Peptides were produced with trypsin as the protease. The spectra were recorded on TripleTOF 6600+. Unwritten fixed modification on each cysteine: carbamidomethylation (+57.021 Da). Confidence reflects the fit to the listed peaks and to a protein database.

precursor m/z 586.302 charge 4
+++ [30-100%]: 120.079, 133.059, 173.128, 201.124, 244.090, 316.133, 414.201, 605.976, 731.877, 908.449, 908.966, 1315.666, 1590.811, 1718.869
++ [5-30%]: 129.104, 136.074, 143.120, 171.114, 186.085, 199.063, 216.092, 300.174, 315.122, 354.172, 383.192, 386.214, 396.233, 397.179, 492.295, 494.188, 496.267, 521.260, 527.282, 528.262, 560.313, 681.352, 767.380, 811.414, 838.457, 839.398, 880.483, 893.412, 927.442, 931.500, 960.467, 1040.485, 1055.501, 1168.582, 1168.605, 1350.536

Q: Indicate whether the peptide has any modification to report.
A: None.

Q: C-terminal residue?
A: Arginine [R].

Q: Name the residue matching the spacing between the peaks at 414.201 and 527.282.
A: The match is leucine or isoleucine (L/I): gap 113.081, residue mass 113.084.

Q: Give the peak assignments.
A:
* 838.457 = y6
* 1055.501 = y8
* 528.262 = y8(2+)
* 1168.605 = y9
* 1315.666 = y10
* 731.877 = y11(2+)
* 767.380 = y12(2+)
* 1590.811 = y13
* 1718.869 = y15
* 908.449 = y16(2+)
* 605.976 = y16(3+)
* 244.090 = b2
* 414.201 = b4
* 527.282 = b5
* 681.352 = b7
* 397.179 = b4-NH3
* 171.114 = internal AV
* 186.085 = internal GAG
* 120.079 = imm(F)
* 136.074 = imm(Y)

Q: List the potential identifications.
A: DQAVIPGAGAFFLGCHHYLLR (secure, 99%)

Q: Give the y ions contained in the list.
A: y6, y8, y9, y10, y11, y12, y13, y15 and y16.